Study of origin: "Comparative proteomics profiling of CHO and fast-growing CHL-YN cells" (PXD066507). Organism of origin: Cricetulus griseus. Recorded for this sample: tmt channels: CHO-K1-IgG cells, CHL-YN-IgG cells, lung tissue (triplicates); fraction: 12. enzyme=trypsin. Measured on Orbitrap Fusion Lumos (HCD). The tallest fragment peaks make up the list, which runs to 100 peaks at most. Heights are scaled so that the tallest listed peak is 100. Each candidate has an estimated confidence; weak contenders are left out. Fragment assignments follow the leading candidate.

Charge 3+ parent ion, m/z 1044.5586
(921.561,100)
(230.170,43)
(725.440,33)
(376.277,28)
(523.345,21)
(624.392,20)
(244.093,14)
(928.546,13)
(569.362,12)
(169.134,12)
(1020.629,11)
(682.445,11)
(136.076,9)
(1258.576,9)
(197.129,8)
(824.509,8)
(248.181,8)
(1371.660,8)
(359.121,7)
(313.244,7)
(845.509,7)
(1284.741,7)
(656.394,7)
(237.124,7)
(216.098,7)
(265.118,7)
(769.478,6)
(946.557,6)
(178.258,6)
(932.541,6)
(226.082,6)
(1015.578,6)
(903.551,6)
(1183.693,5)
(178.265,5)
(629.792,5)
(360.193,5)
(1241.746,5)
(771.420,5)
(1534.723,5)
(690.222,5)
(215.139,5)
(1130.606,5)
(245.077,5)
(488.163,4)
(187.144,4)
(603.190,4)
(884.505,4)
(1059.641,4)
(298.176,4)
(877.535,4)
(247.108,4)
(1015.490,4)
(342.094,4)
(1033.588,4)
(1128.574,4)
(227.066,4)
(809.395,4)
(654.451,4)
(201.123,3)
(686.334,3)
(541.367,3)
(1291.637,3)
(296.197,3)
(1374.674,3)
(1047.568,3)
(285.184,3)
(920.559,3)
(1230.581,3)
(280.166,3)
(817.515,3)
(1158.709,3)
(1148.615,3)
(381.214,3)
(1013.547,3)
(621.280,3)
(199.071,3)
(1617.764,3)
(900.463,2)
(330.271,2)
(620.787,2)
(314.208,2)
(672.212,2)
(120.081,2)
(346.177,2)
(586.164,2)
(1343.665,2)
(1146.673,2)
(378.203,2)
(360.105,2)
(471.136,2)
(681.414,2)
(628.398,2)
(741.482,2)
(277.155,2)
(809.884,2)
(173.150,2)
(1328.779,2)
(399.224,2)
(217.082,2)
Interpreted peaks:
  120.081 F immonium
  136.076 Y immonium
  169.134 internal VP-CO
  187.144 internal TL-CO
  197.129 internal VP
  201.123 internal VT
  215.139 internal TL
  216.098 a2
  217.082 internal ED-CO
  226.082 b2-H2O
  227.066 b2-NH3
  230.170 tag ion
  237.124 internal YT-CO
  244.093 b2
  245.077 internal ED
  247.108 internal YT-H2O
  265.118 internal YT
  277.155 internal LY
  280.166 internal PVT-H2O
  296.197 internal VPV
  298.176 internal PVT
  314.208 internal TLV
  342.094 b3-NH3
  359.121 b3
  360.105 internal DED
  360.193 internal YVP
  376.277 y1
  378.203 internal LYT
  399.224 internal PVTT
  471.136 b4-NH3
  488.163 b4
  523.345 y2
  569.362 internal PNK[+229.1629]
  586.164 b5-NH3
  603.190 b5
  620.787 b9-H2O(2+)
  621.280 b9-NH3(2+)
  624.392 y3
  629.792 b9(2+)
  656.394 internal SPNK[+229.1629]
  672.212 b6-H2O
  682.445 internal PNK[+229.1629]L
  686.334 b10(2+)
  690.222 b6
  725.440 y4
  824.509 y5
  845.509 internal PNK[+229.1629]LY
  903.551 y6-H2O
  921.561 y6
  928.546 y14-H2O(2+)
  946.557 internal PNK[+229.1629]LYT
  1020.629 y7
  1183.693 y8
  1230.581 a9
  1258.576 b9
  1284.741 y9
  1343.665 a10
  1371.660 b10
  1534.723 b11
  1617.764 b12-H2O
Best candidate: NEDEDSPNK[+229.1629]LYTLVTYVPVTTFK[+229.1629] (confidence 99%)
Modified residues: a TMT 6/10/11-plex tag on K9 and a TMT 6/10/11-plex tag on K23; Intensity explained: 79%; Backbone bonds with an ion: 17 of 22; Neutral mass: 3130.654 Da